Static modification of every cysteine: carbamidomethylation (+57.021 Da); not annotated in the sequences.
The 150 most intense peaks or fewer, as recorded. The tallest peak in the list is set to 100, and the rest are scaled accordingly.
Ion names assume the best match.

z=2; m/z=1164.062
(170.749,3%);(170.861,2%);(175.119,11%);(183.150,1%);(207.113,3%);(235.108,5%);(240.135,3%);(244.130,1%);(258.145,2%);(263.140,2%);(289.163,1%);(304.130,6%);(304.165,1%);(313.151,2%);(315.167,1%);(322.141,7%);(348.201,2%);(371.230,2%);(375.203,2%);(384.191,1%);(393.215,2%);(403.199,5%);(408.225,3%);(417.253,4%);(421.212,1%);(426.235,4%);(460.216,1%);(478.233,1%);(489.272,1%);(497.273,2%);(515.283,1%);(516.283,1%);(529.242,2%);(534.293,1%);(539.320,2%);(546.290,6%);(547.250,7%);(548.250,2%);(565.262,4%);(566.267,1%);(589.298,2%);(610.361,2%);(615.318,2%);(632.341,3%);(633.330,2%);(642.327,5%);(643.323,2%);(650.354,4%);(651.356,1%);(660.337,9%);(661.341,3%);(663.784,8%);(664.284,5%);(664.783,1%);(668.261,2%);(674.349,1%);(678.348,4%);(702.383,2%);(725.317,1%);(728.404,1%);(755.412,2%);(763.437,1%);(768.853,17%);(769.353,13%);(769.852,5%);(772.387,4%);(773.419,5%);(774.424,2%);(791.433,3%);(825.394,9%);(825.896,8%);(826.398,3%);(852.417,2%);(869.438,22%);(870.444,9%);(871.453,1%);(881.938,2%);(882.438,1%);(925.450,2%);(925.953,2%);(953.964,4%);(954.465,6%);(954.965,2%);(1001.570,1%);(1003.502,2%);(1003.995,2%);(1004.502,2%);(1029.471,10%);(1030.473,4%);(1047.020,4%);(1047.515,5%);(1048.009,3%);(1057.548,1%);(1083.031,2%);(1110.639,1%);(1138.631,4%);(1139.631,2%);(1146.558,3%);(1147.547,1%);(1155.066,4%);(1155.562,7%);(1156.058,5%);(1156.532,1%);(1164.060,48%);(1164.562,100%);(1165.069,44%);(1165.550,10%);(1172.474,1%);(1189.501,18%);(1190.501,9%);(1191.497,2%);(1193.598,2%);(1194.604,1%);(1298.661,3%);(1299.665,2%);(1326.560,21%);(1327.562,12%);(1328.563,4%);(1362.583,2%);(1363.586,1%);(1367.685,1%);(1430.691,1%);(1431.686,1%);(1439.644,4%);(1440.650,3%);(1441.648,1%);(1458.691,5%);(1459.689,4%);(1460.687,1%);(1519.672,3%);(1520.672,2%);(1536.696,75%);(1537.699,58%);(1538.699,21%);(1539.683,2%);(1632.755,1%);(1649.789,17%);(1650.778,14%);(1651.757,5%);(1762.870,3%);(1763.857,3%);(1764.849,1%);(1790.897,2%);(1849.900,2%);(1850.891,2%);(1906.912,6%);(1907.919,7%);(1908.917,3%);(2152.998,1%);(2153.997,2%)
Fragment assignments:
* 175.119 = y(1)
* 304.165 = y(2)
* 546.290 = y(4)
* 772.387 = y(6)
* 869.438 = y(7)
* 1029.471 = y(8)
* 1189.501 = y(9)
* 1326.560 = y(10)
* 663.784 = y(10)++
* 1439.644 = y(11)
* 1536.696 = y(12)
* 768.853 = y(12)++
* 1649.789 = y(13)
* 825.394 = y(13)++
* 1762.870 = y(14)
* 881.938 = y(14)++
* 1849.900 = y(15)
* 925.450 = y(15)++
* 1906.912 = y(16)
* 953.964 = y(16)++
* 1003.502 = y(17)++
* 1047.020 = y(18)++
* 235.108 = b(2)
* 322.141 = b(3)
* 421.212 = b(4)
* 478.233 = b(5)
* 565.262 = b(6)
* 678.348 = b(7)
* 791.433 = b(8)
* 1001.570 = b(10)
* 1138.631 = b(11)
* 1298.661 = b(12)
* 1458.691 = b(13)
* 2152.998 = b(19)
* 852.417 = y(7)-NH3
* 1172.474 = y(9)-NH3
* 1519.672 = y(12)-NH3
* 1632.755 = y(13)-NH3
* 304.130 = b(3)-H2O
* 403.199 = b(4)-H2O
* 460.216 = b(5)-H2O
* 547.250 = b(6)-H2O
* 660.337 = b(7)-H2O
* 773.419 = b(8)-H2O
* 207.113 = a(2)
* 393.215 = a(4)
* 650.354 = a(7)
* 763.437 = a(8)
* 1110.639 = a(11)
* 1430.691 = a(13)
* 1155.066 = precursor-H2O++
* 1155.562 = precursor-NH3++
* 1164.060 = precursor++
* 240.135 = ASV-H2O internal
* 244.130 = SVG internal
* 258.145 = ASV internal
* 315.167 = ASVG internal
* 371.230 = GSIL internal
* 548.250 = b(6)-H2O isotope
* 566.267 = b(6) isotope
* 651.356 = a(7) isotope
* 661.341 = b(7)-H2O isotope
* 664.284 = y(10)++ isotope
* 664.783 = y(10)++ 2nd isotope
* 769.353 = y(12)++ isotope
* 769.852 = y(12)++ 2nd isotope
* 774.424 = b(8)-H2O isotope
* 825.896 = y(13)++ isotope
* 826.398 = y(13)++ 2nd isotope
* 870.444 = y(7) isotope
* 871.453 = y(7) 2nd isotope
* 882.438 = y(14)++ isotope
* 925.953 = y(15)++ isotope
* 954.465 = y(16)++ isotope
* 954.965 = y(16)++ 2nd isotope
* 1003.995 = y(17)++ isotope
* 1004.502 = y(17)++ 2nd isotope
* 1030.473 = y(8) isotope
* 1047.515 = y(18)++ isotope
* 1048.009 = y(18)++ 2nd isotope
* 1139.631 = b(11) isotope
* 1156.058 = precursor-NH3++ isotope
* 1164.562 = precursor++ isotope
* 1165.069 = precursor++ 2nd isotope
* 1190.501 = y(9) isotope
* 1191.497 = y(9) 2nd isotope
* 1299.665 = b(12) isotope
* 1327.562 = y(10) isotope
* 1328.563 = y(10) 2nd isotope
* 1431.686 = a(13) isotope
* 1440.650 = y(11) isotope
* 1441.648 = y(11) 2nd isotope
* 1459.689 = b(13) isotope
* 1460.687 = b(13) 2nd isotope
* 1520.672 = y(12)-NH3 isotope
* 1537.699 = y(12) isotope
* 1538.699 = y(12) 2nd isotope
* 1650.778 = y(13) isotope
* 1850.891 = y(15) isotope
* 1907.919 = y(16) isotope
* 1908.917 = y(16) 2nd isotope
* 2153.997 = b(19) isotope
Candidates:
  YASVGSILPIHCCPPEELER (confident, 99%)
Elemental formula: C101H159N27O32S2
Theoretical neutral mass: 2326.1086 Da
Share of listed intensity explained: 88%
Cleavages seen: 16 of 19
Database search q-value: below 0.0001
Measured neutral mass: 2326.109 Da

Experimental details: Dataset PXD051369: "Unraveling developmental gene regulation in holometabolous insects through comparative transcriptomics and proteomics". The sample was taken from Bombyx mori. The proteins underwent trypsin digestion. Acquired on Orbitrap Exploris 480 with HCD.